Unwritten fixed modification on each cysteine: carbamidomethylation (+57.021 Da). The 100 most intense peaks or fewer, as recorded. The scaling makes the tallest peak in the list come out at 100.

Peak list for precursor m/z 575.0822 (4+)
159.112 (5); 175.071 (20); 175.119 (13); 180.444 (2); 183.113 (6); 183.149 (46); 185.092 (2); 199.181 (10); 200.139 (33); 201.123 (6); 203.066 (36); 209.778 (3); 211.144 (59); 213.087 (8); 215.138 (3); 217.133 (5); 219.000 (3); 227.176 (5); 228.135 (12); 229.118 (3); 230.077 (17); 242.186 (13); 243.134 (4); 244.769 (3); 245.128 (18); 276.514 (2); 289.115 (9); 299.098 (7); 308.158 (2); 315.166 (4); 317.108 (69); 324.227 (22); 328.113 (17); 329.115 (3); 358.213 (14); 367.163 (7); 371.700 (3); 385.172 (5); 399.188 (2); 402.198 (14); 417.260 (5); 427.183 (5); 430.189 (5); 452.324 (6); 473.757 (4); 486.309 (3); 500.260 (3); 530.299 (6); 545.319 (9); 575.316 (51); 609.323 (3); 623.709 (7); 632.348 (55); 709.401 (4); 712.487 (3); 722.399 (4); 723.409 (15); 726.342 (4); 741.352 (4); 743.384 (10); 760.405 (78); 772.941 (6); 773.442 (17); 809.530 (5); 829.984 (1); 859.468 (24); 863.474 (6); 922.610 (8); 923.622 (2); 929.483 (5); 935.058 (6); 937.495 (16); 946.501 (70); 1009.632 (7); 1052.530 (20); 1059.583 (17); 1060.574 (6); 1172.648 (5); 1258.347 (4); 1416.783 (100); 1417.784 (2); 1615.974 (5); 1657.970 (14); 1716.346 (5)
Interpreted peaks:
  175.119 y1+ +R
  417.260 y3+ +NK
  545.319 y4+ +Q
  632.348 y5+ +S
  760.405 y6+ +Q
  859.468 y7+ +V
  946.501 y8+ +S
  473.757 y8++
  1059.583 y9+ +L
  530.299 y9++
  1416.783 y12+ +PFL
  772.941 y13++ +K
  1657.970 y14+ +I
  203.066 b2+ +SD
  317.108 b3+ +N
  430.189 b4+ +L
  308.158 y5-NH3++
  743.384 y6-NH3+
  371.700 y6-H2O++
  929.483 y8-NH3+
  299.098 b3-H2O+
  175.071 a2+
  289.115 a3+
  402.198 a4+
  183.113 int. LS-H2O
  183.149 int. LP-CO
  199.181 int. LI-CO
  200.139 int. NL-CO
  201.123 int. LS
  211.144 int. LP
  217.133 int. PF-CO
  227.176 int. LI
  228.135 int. NL
  230.077 int. DN
  242.186 int. IK
  245.128 int. PF
  315.166 int. SVQ
  324.227 int. LPL
  358.213 int. PFL
  452.324 int. PLIK
  486.309 int. IKPF
  1417.784 y12+ isotope
Leading candidate: SDNLPLIKPFLLSVQSQNKR, secure
Molecular formula: C103H173N29O30 | Precursor mass error: +4.1 ppm | Intensity explained: 75% | Backbone bonds with an ion: 14 of 19 | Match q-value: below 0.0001 | Protein match: Clathrin heavy chain (SMACR_05963, A0A8S8ZQY1) | Position in protein: 1450-1469 | Organism: Sordaria macrospora

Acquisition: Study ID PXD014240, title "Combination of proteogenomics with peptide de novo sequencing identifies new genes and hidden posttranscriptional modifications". In terms of species, the sample is from Sordaria macrospora. The sample: strain: R19027 (wild type); genotype: wild type; genome: PRJNA391581; material: mycelium; time: 7 days; medium: BMM liquid medium; method: trypsin digestion, pH 8. Enzymatic digestion was performed using trypsin.